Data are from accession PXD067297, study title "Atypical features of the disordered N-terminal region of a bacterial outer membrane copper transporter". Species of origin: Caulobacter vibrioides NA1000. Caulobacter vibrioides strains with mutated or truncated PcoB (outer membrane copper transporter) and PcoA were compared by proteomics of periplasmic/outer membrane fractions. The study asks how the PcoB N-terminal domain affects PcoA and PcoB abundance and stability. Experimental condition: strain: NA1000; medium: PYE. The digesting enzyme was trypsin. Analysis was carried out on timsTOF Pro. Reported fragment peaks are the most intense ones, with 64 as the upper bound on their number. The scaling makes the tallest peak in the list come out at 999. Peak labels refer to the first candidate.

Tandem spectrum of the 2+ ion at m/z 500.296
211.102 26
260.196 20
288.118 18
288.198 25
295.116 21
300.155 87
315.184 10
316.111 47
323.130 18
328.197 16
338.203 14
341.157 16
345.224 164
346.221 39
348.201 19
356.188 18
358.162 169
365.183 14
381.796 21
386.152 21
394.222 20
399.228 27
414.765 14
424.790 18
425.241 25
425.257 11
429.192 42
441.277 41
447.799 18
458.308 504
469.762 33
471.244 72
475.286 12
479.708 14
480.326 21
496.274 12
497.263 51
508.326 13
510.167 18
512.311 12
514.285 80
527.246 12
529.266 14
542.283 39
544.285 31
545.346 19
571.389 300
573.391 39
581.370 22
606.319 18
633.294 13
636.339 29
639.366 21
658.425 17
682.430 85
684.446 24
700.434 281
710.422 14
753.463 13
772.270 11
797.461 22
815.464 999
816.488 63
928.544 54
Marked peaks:
  815.464 y7
  458.308 y4
  571.389 y5
  700.434 y6
  358.162 LDE internal
  345.224 y3
  300.155 b3
  682.430 y6-H2O
  514.285 a5
  471.244 LDEI internal
  928.544 y8
  429.192 b4
  441.277 y4-NH3
  542.283 b5
  399.228 y7-H2O²⁺
  288.198 y2
  797.461 y7-H2O
  328.197 y3-NH3
Top candidate: ALDEILGLR (confidence 0.99)
Modified residues: none
Molecular formula: C44H78N12O14
Share of listed intensity explained: 76%
Cleavages seen: 7 of 8
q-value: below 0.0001
Source protein: NAD(P)H:FMN oxidoreductase family protein (CCNA_01516, A0A0H3C7J6)
Residues: 162-170
Taxon: Caulobacter vibrioides
Order not fixed by the main ion series: L8-R9